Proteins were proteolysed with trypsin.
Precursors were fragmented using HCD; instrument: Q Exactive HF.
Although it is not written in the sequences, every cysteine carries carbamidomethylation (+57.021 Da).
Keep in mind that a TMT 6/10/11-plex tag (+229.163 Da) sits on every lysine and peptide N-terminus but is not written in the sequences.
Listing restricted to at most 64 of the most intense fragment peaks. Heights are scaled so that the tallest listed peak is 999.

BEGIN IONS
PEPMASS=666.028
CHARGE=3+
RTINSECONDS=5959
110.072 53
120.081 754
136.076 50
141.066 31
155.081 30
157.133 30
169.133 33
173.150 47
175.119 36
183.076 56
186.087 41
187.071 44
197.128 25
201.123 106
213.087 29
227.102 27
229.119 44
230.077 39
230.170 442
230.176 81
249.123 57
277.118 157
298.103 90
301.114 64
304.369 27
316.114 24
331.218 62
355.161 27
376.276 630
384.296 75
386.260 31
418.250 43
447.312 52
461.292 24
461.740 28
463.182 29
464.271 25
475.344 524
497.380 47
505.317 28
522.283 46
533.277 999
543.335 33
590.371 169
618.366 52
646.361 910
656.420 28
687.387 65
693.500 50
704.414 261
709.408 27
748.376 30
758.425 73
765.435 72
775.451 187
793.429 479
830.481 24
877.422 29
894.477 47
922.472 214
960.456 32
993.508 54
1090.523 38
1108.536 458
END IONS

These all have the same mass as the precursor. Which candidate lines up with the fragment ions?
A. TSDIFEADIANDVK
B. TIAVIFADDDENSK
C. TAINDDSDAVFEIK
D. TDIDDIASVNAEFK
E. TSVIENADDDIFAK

A, TSDIFEADIANDVK.

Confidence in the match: 0.99
Annotated peaks: 120.081 immonium F | 186.087 AN internal | 187.071 AD internal | 201.123 DI-CO internal | 229.119 DI internal | 230.077 ND internal | 230.170 intact tag | 249.123 FE-CO internal | 277.118 FE internal | 298.103 EAD-H2O internal | 301.114 AND internal | 316.114 EAD internal | 331.218 b(1) | 376.276 y(1) | 418.250 b(2) | 463.182 FEAD internal | 475.344 y(2) | 533.277 b(3) | 590.371 y(3) | 618.366 a(4) | 646.361 b(4) | 687.387 y(4)-NH3 | 704.414 y(4) | 758.425 y(5)-NH3 | 765.435 a(5) | 775.451 y(5) | 793.429 b(5) | 894.477 a(6) | 922.472 b(6) | 993.508 b(7) | 1090.523 b(8)-H2O | 1108.536 b(8)